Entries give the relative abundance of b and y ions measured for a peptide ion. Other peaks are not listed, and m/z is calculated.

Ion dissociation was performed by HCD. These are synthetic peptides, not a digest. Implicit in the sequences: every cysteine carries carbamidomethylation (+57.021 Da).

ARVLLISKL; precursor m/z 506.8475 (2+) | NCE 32
881.593; 0.120 (b8)
753.498; 0.810 (b7)
666.466; 1.000 (b6)
553.382; 0.620 (b5)
460.313; 0.030 (y4)
441.300; 0.040 (b8++)
440.298; 0.110 (b4)
377.253; 0.020 (b7++)
347.229; 0.180 (y3)
327.214; 0.020 (b3)
260.197; 0.240 (y2)
228.146; 0.030 (b2)
132.102; 0.080 (y1)

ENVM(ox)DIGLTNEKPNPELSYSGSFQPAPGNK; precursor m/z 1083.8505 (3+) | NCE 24
1452.712; 0.200 (y14)
1339.628; 0.200 (y13)
1266.622; 0.700 (y24++)
1252.596; 0.100 (y12)
1181.569; 0.400 (y22++)
1089.532; 0.400 (y11)
1002.500; 0.300 (y10)
989.461; 0.200 (b9)
945.455; 0.200 (y18++)
888.413; 0.200 (b8)
839.907; 0.100 (y16++)
718.308; 0.400 (b6)
583.320; 0.800 (y6)
415.230; 1.000 (y4)
343.161; 0.100 (b3)
244.093; 0.100 (b2)

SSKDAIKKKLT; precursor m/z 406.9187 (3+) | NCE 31
916.583; 0.130 (y8)
858.504; 0.070 (b8)
801.556; 0.080 (y7)
617.434; 0.600 (y5)
602.314; 0.140 (b6)
566.358; 0.370 (y10++)
550.345; 0.210 (b10++)
522.842; 0.430 (y9++)
493.803; 0.120 (b9++)
489.340; 0.490 (y4)
489.230; 0.760 (b5)
458.795; 0.340 (y8++)
429.756; 0.080 (b8++)
418.193; 0.470 (b4)
401.281; 0.200 (y7++)
365.763; 0.050 (y6++)
361.245; 0.300 (y3)
309.221; 0.170 (y5++)
303.166; 0.060 (b3)
233.150; 0.200 (y2)
175.071; 0.240 (b2)
120.066; 1.000 (y1)

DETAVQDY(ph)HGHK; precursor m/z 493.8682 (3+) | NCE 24
1063.436; 0.010 (y8)
964.367; 0.020 (y7)
836.309; 0.040 (y6)
721.282; 0.020 (y5)
667.246; 0.010 (b11++)
618.264; 1.000 (y10++)
567.740; 0.380 (y9++)
532.221; 0.310 (y8++)
482.687; 0.090 (y7++)
478.252; 0.010 (y4)
418.658; 0.020 (y6++)
361.145; 0.040 (y5++)
346.124; 0.050 (b3)
341.193; 0.010 (y3)
245.077; 0.290 (b2)
147.113; 0.020 (y1)

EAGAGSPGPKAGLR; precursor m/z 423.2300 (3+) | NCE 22
795.484; 0.020 (y8)
569.820; 0.030 (y13++)
534.301; 0.410 (y12++)
505.791; 0.110 (y11++)
470.272; 1.000 (y10++)
441.761; 0.090 (y9++)
398.245; 0.160 (y8++)
201.087; 0.020 (b2)

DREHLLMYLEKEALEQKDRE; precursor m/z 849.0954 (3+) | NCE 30
1374.686; 0.117 (y11)
1300.635; 0.338 (b10)
1245.643; 0.260 (y10)
1171.593; 0.260 (b9)
1137.575; 0.065 (y18++)
1121.562; 0.130 (b18++)
1117.548; 0.805 (y9)
1073.054; 0.052 (y17++)
1064.049; 0.065 (b17++)
1058.509; 0.428 (b8)
1004.525; 0.039 (y16++)
1000.001; 0.078 (b16++)
988.506; 0.935 (y8)
947.983; 0.065 (y15++)
935.972; 0.143 (b15++)
917.469; 0.649 (y7)
895.445; 0.610 (b7)
891.441; 0.091 (y14++)
871.451; 0.234 (b14++)
825.920; 0.143 (y13++)
814.909; 0.506 (b13++)
804.385; 0.844 (y6)
779.390; 0.831 (b12++)
764.405; 0.480 (b6)
744.389; 0.156 (y12++)
714.869; 0.247 (b11++)
687.847; 0.169 (y11++)
675.342; 0.571 (y5)
651.321; 0.571 (b5)
650.821; 0.364 (b10++)
623.325; 0.727 (y10++)
586.300; 0.299 (b9++)
559.278; 0.156 (y9++)
547.283; 0.273 (y4)
538.237; 0.234 (b4)
529.758; 0.909 (b8++)
494.757; 0.130 (y8++)
459.238; 0.039 (y7++)
448.226; 1.000 (b7++)
419.188; 0.234 (y3)
401.178; 0.091 (b3)
382.706; 0.688 (b6++)
326.164; 0.247 (b5++)
304.162; 0.624 (y2)
272.135; 0.091 (b2)
269.622; 0.026 (b4++)
148.060; 0.052 (y1)

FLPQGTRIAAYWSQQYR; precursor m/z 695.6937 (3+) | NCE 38
1285.632; 0.120 (y10)
1172.548; 0.170 (y9)
1101.511; 0.130 (y8)
1030.474; 0.160 (y7)
912.961; 1.000 (y15++)
867.411; 0.350 (y6)
864.434; 0.700 (y14++)
800.405; 0.530 (y13++)
681.331; 0.640 (y5)
594.299; 0.180 (y4)
466.241; 0.170 (y3)
338.182; 0.030 (y2)
261.160; 0.090 (b2)
175.119; 0.320 (y1)

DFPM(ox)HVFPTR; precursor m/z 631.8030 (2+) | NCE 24
1000.503; 0.070 (y8)
903.451; 0.020 (y7)
890.387; 0.050 (b7)
756.415; 0.070 (y6)
743.318; 0.060 (b6)
644.250; 0.020 (b5)
619.356; 0.060 (y5)
574.289; 0.260 (y9++)
520.288; 0.120 (y4)
500.755; 1.000 (y8++)
452.229; 0.010 (y7++)
373.219; 0.080 (y3)
263.103; 0.030 (b2)
175.119; 0.030 (y1)

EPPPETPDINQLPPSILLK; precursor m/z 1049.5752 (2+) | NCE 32
1872.048; 0.100 (y17)
1774.995; 0.100 (y16)
1548.900; 0.050 (y14)
1447.852; 0.310 (y13)
1331.648; 0.100 (b12)
1235.772; 0.050 (y11)
1122.688; 0.120 (y10)
985.054; 0.110 (y18++)
936.527; 0.610 (y17++)
880.587; 0.090 (y8)
767.503; 1.000 (y7)
724.430; 0.040 (y13++)
670.450; 0.070 (y6)
373.281; 0.080 (y3)
324.155; 0.210 (b3)
260.197; 0.050 (y2)
227.103; 0.080 (b2)
147.113; 0.060 (y1)

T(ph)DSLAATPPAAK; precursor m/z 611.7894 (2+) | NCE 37
926.531; 0.010 (y10)
839.499; 0.070 (y9)
726.414; 0.350 (y8)
655.377; 0.190 (y7)
584.340; 0.190 (y6)
483.293; 1.000 (y5)
386.240; 0.150 (y4)
384.080; 0.030 (b3)
297.048; 0.040 (b2)
289.187; 0.020 (y3)
218.150; 0.070 (y2)
147.113; 0.090 (y1)

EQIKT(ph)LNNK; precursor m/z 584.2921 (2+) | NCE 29
1021.471; 0.090 (b8)
910.476; 0.580 (y7)
797.392; 0.390 (y6)
669.297; 0.160 (y5)
519.771; 0.060 (y8++)
499.287; 0.130 (b4)
488.283; 0.440 (y4)
455.742; 0.180 (y7++)
399.199; 0.080 (y6++)
375.199; 0.430 (y3)
371.193; 0.260 (b3)
261.156; 0.420 (y2)
258.108; 1.000 (b2)
147.113; 0.330 (y1)

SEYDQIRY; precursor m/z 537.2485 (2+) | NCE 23
892.416; 0.060 (b7)
857.415; 1.000 (y6)
736.315; 0.030 (b6)
694.352; 0.350 (y5)
623.231; 0.030 (b5)
579.325; 0.140 (y4)
495.172; 0.030 (b4)
493.733; 0.010 (y7++)
451.266; 0.100 (y3)
446.712; 0.070 (b7++)
429.211; 0.230 (y6++)
380.145; 0.060 (b3)
338.182; 0.150 (y2)
217.082; 0.600 (b2)
182.081; 0.060 (y1)